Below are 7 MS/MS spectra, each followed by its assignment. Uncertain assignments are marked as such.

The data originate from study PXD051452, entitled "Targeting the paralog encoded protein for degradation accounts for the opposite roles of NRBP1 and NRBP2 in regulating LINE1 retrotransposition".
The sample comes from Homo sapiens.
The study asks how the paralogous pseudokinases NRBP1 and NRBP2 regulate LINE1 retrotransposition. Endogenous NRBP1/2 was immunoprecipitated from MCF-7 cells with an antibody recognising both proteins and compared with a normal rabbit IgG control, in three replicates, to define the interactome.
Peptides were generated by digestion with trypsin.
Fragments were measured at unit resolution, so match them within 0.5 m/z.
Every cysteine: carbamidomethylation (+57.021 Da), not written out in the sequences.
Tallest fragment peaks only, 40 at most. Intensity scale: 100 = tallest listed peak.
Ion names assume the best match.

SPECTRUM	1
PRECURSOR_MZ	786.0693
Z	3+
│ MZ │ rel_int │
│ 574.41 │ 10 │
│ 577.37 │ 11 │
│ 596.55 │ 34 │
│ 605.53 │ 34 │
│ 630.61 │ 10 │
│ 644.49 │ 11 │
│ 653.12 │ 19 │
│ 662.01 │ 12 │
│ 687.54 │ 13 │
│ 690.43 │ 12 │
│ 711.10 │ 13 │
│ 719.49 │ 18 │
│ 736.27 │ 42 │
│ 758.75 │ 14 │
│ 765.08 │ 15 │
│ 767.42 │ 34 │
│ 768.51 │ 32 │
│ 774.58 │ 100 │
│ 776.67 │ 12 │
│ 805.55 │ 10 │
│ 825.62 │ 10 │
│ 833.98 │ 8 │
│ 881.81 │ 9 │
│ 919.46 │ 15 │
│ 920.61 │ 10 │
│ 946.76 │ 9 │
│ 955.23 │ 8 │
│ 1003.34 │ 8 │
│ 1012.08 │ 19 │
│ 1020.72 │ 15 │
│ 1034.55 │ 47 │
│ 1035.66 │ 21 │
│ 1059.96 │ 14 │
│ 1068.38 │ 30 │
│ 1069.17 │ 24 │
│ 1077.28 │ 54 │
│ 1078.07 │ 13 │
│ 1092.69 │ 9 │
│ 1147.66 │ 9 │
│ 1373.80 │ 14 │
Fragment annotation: -
Match: no confident match

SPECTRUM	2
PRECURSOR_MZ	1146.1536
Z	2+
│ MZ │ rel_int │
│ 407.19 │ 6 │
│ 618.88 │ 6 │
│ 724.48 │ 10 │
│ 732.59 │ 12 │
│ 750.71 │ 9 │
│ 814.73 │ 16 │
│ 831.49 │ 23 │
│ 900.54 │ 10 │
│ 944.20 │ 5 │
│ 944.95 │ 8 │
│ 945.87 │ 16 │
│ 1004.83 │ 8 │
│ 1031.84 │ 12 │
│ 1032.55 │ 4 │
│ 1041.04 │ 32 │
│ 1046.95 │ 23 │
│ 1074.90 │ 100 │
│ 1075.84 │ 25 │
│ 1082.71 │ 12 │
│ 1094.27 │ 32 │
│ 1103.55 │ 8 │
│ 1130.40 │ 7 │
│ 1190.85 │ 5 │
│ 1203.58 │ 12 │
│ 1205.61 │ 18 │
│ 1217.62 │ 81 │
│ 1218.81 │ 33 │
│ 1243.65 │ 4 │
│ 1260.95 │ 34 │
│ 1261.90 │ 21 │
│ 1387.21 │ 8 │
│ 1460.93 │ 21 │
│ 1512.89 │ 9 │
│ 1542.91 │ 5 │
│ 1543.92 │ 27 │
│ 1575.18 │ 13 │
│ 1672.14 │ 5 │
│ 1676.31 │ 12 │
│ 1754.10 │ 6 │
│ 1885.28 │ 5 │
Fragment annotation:
ion	m/z
y6-NH3	732.59
b8-NH3	814.73
b8 or y7-NH3	831.49
y17++	944.20
b9	944.95
b10	1031.84
y19++	1041.04
y9	1074.90
y9 iso1	1075.84
y10	1203.58
b12	1217.62
b12 iso1	1218.81
y11-NH3	1243.65
y11	1260.95
y11 iso1	1261.90
y13	1460.93
b15	1542.91
Match: (+26)-LAPPLVTLLSGEPEVQYVALR (0.40)

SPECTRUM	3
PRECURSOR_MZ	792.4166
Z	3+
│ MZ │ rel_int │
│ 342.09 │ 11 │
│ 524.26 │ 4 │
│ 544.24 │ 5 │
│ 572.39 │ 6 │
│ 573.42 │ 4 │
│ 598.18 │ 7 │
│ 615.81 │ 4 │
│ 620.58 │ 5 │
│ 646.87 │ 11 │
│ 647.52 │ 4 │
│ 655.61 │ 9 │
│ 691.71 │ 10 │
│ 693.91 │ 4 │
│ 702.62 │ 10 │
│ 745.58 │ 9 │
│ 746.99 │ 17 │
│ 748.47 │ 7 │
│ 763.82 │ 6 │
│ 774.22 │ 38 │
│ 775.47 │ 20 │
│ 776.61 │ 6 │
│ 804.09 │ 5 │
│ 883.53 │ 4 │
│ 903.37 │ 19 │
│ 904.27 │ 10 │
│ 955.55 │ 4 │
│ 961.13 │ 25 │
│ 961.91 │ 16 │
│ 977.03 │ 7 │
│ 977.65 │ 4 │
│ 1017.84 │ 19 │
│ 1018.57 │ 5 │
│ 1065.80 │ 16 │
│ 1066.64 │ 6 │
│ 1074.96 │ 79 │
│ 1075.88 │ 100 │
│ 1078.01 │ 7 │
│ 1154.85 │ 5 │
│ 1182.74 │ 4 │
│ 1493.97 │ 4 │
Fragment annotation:
ion	m/z
b3	342.09
y11++ or b12-H2O++	646.87
b12++	655.61
b13++	691.71
y12-H2O++	702.62
y13++	746.99
b8	883.53
y16++	903.37
y17++	961.13
y18++	1017.84
y19++	1074.96
b11	1182.74
Match: (+26)-SLDLDSIIAEVKAQYEDIAQK (0.35)

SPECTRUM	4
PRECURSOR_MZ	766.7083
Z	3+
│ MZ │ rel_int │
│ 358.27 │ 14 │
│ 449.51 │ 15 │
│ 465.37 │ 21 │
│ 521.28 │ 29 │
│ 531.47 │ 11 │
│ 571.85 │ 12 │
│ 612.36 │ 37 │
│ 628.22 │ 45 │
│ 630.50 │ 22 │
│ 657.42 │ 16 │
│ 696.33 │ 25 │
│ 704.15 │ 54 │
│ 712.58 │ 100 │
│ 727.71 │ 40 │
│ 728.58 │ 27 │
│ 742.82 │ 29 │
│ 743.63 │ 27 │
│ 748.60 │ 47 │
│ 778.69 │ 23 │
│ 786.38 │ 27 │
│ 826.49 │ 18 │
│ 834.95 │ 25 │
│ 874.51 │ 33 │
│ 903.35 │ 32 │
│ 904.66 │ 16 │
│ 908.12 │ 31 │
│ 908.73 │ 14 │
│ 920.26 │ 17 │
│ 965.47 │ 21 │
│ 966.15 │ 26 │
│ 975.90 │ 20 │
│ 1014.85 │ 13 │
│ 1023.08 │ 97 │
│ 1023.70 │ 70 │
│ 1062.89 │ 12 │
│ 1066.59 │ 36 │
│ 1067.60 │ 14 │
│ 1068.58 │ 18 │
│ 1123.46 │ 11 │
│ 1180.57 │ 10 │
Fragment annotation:
ion	m/z
y5	531.47
y6	630.50
y13++	727.71
b13++	742.82
b14++	778.69
b15++	834.95
y17++	908.12
b17++	920.26
y18++	965.47
y19++	1023.08
b20++	1062.89
Match: (+26)-NIDDGTSDRPYSHALVAGIDR (0.80)

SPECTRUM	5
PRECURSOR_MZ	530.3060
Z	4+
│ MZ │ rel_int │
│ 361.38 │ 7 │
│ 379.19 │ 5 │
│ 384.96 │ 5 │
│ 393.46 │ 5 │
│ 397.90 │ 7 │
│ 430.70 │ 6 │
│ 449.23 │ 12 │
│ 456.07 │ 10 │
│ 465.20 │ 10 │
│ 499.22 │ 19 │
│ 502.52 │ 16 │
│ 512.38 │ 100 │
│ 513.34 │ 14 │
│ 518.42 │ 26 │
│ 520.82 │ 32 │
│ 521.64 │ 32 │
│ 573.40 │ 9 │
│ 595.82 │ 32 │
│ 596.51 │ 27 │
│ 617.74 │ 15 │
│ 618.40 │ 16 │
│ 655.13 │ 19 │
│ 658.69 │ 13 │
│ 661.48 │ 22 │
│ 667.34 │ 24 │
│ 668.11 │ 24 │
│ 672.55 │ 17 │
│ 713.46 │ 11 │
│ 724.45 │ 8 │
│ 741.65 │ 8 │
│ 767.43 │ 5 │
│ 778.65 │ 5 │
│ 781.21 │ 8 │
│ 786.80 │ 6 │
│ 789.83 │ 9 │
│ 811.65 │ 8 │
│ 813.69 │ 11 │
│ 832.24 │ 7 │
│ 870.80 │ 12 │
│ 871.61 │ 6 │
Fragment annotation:
ion	m/z
b3	379.19
y7++	393.46
b10++	595.82
b11++	667.34
y6	672.55
y7-H2O	767.43
y13++	778.65
b13++	781.21
y15++	870.80
Match: HLQLAIRNDEE(me)LNKLLGK (0.70) or HLQLAIRNDE(me)ELNKLLGK (0.10)
Too few site-determining ions to place the modification firmly.

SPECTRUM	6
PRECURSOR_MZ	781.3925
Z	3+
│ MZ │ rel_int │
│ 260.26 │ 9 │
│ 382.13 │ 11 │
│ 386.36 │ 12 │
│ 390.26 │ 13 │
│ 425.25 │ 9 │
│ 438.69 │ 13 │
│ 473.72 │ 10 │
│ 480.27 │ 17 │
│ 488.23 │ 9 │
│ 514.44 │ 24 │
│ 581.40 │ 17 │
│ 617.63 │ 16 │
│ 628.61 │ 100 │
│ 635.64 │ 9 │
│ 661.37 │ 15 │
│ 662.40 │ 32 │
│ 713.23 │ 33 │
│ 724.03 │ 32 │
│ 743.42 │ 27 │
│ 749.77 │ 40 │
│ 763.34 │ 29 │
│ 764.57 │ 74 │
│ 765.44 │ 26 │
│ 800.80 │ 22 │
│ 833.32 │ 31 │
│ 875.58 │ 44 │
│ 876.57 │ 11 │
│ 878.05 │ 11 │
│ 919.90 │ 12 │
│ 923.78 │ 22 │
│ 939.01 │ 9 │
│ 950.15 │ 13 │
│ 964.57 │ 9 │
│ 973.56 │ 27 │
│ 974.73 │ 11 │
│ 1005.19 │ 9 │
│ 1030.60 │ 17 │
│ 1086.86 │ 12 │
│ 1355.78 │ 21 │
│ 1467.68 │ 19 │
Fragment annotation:
ion	m/z
y3	386.36
b5-H2O	480.27
y4	514.44
b11++	628.61
y5	661.37
y13++	800.80
y7	875.58
y7 iso1	876.57
y16-H2O++	964.57
y16++	973.56
y11-NH3	1355.78
b13	1467.68
Match: (+26)-AGELTEDEVERVITIM(ox)QNPR (0.35)

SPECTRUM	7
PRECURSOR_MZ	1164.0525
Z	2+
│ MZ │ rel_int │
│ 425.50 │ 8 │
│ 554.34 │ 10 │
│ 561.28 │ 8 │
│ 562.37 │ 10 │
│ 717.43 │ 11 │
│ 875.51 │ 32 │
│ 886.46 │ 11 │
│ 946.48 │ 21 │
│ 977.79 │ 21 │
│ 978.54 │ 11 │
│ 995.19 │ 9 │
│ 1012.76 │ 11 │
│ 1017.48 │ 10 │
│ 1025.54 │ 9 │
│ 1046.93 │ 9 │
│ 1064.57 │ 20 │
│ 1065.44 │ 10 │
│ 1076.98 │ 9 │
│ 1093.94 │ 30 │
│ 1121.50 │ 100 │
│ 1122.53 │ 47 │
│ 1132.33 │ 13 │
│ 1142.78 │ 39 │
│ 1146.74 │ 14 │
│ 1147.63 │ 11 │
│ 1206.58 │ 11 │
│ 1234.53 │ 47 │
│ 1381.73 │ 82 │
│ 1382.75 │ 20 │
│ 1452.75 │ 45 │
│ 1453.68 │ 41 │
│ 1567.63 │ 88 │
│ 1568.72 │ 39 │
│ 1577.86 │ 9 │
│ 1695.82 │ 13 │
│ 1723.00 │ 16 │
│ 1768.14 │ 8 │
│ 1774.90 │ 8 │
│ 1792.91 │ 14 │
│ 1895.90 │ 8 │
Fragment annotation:
ion	m/z
y3	425.50
y4	554.34
b4	561.28
y5	717.43
b7	875.51
b8	946.48
y7	977.79
y17++	1012.76
y8	1064.57
y8 iso1	1065.44
b18++	1076.98
y18++	1093.94
y9	1121.50
y9 iso1	1122.53
b10	1206.58
y10	1234.53
y11	1381.73
y11 iso1	1382.75
y12	1452.75
y12 iso1	1453.68
y13	1567.63
y13 iso1	1568.72
y14	1695.82
y16	1895.90
Match: (+26)-NYQEAKDAFLGSFLYEYSR (0.70)